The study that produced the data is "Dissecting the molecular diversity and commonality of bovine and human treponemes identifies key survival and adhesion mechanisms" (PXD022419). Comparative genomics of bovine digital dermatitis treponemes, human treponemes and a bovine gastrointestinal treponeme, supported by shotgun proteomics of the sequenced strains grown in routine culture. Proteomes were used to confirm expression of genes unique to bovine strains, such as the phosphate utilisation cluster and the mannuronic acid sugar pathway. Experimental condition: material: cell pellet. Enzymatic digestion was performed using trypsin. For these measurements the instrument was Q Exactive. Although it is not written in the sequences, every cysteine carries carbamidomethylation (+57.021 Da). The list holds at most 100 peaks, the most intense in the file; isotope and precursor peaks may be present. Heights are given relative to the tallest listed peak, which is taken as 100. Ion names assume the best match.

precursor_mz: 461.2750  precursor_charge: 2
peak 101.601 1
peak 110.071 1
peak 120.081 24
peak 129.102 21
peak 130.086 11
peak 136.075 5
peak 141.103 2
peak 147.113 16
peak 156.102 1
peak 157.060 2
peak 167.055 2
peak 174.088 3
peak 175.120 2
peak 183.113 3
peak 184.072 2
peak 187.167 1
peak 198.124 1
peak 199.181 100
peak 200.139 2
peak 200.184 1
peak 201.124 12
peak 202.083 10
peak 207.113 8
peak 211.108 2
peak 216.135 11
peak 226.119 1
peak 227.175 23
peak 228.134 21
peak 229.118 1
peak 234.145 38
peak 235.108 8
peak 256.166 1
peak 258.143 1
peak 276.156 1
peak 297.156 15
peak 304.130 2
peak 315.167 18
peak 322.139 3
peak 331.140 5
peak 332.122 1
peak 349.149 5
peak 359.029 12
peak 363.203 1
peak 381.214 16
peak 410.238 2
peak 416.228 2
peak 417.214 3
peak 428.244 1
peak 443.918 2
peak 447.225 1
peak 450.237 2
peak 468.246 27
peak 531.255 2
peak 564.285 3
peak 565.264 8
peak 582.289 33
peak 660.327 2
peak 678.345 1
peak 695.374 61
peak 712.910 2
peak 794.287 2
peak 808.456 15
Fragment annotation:
y(1) +K: 147.113
y(2) +S: 234.145
y(3) +F: 381.214
y(4) +S: 468.246
y(5) +N: 582.289
y(6) +L: 695.374
y(7) +L: 808.456
b(2) +LL: 227.175
y(1)-H2O: 129.102
y(1)-NH3: 130.086
y(2)-H2O: 216.135
y(3)-H2O: 363.203
y(4)-H2O: 450.237
y(5)-NH3: 565.264
y(6)-NH3: 678.345
a(2): 199.181
int NS-CO: 174.088
int NS-H2O: 184.072
int LN-CO: 200.139
int NS: 202.083
int SF-CO: 207.113
int LN: 228.134
int SF: 235.108
int LNS-H2O: 297.156
int SFS-H2O: 304.130
int LNS: 315.167
int SFS: 322.139
int NSF-H2O: 331.140
int NSF: 349.149
immonium F: 120.081
a(2) iso1: 200.184
Putative IDs:
1. LLLNSFSK (prob. 99%)
Chemical formula: C43H72N10O12
Calculated mass: 920.5331 Da
Share of listed intensity explained: 87%
Bond coverage: 7 of 7
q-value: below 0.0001
Protein: Pyruvate kinase (pyk, A0AAE6M8U2)
Observed mass: 920.535 Da
Order taken from the database: none